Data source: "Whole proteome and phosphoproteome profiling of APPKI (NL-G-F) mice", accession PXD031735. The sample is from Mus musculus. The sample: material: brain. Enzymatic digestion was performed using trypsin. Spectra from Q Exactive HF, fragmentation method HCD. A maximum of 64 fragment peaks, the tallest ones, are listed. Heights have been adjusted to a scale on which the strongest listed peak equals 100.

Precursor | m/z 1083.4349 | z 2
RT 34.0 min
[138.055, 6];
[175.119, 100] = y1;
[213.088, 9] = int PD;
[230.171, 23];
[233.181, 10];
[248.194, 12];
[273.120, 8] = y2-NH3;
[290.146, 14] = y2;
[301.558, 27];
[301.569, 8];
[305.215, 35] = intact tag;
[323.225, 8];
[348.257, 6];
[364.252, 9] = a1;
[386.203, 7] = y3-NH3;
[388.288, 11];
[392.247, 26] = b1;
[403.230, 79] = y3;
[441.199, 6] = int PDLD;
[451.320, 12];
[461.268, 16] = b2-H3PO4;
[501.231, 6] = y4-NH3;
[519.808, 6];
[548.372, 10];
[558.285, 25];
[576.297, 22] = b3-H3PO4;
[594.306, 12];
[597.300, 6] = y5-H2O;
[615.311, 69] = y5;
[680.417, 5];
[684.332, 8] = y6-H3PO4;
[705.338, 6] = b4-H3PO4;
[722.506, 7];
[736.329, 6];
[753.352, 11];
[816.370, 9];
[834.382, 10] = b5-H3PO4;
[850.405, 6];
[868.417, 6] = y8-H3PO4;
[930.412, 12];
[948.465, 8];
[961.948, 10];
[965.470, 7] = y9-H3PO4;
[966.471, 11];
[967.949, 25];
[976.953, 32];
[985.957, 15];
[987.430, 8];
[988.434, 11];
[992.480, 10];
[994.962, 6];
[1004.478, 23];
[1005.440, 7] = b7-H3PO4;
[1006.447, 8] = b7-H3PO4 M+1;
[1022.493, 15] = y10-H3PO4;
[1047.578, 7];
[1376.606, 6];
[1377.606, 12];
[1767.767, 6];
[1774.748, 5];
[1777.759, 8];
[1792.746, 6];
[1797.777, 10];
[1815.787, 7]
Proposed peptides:
- [TMTpro]-SS[Phospho]DEENGPPSS[Phospho]PDLDR (98%)
Mods: a TMTpro tag on the N-terminus, phosphorylation on S2 and phosphorylation on S11; Formula: C75[13C]7H131N21[15N]2O41P2; Calculated monoisotopic mass: 2164.8524 Da; Matched intensity: 51%; Bonds covered: 5 of 15; From protein: Proline-rich AKT1 substrate 1 (Akt1s1, Q9D1F4); Organism: Mus musculus; Measured neutral mass: 2164.855 Da; Residues whose order the peaks leave open: S2-S11, P12-D13